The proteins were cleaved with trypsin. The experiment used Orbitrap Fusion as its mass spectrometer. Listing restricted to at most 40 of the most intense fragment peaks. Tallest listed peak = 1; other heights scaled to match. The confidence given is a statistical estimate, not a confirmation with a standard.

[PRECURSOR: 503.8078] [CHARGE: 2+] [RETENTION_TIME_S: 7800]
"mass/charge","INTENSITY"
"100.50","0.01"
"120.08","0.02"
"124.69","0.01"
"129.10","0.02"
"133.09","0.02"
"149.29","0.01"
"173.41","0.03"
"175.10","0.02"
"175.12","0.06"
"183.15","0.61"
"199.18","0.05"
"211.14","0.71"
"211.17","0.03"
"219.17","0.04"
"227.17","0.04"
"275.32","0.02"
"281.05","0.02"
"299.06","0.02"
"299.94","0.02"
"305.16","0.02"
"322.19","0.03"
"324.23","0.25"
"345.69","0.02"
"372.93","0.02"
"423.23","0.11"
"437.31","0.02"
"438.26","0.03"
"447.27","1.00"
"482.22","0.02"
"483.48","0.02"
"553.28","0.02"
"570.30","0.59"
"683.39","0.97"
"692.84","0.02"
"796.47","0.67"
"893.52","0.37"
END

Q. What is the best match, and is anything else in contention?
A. IPLLFTFR
Conf.: 0.99

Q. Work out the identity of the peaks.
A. 175.12 y1 +R, 322.19 y2 +F, 423.23 y3 +T, 570.30 y4 +F, 683.39 y5 +L, 796.47 y6 +L, 893.52 y7 +P, 447.27 y7²⁺, 211.14 b2 +IP, 324.23 b3 +L, 437.31 b4 +L, 305.16 y2-NH3, 553.28 y4-NH3, 438.26 y7-H2O²⁺, 183.15 a2, 199.18 internal LL-CO, 227.17 internal LL, 120.08 imm(F)

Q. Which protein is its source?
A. 3-dehydroquinate dehydratase (aroD, A0ABV2FRG0, Enterocloster citroniae), residues 75 to 82; number of other genes with the same peptide: 1.

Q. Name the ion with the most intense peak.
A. You are looking at y7²⁺ at m/z 447.27, which corresponds to the last 7 residues (PLLFTFR), charge 2+.